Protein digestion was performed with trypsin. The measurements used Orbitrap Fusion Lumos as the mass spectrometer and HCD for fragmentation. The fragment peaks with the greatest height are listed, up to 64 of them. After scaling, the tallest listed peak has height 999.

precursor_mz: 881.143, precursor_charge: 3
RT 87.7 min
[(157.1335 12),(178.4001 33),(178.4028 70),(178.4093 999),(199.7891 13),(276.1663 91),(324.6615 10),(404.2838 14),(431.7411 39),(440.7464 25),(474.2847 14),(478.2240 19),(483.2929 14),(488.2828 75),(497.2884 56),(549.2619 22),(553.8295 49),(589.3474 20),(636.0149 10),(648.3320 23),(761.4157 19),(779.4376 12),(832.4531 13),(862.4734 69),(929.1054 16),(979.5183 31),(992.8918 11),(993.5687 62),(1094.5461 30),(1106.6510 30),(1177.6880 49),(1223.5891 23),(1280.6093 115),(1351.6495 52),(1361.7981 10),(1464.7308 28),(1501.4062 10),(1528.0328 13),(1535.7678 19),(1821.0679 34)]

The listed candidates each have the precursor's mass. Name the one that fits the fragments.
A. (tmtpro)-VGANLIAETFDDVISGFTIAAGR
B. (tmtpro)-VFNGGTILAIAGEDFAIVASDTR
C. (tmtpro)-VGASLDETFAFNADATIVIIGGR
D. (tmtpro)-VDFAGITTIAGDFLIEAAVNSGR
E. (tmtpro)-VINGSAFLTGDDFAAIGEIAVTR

B
How many b and y ions does each candidate match? 1 for A, 19 for B, 1 for C, 1 for D and 5 for E.

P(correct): 0.99
Peak identities:
y2	276.1663
b1	404.2838
y4	478.2240
y5	549.2619
y6	648.3320
y7	761.4157
b5	779.4376
y8	832.4531
b6-H2O	862.4734
y9	979.5183
b7	993.5687
y10	1094.5461
b8	1106.6510
b9	1177.6880
y11	1223.5891
y12	1280.6093
y13	1351.6495
b11	1361.7981
y14	1464.7308
y15	1535.7678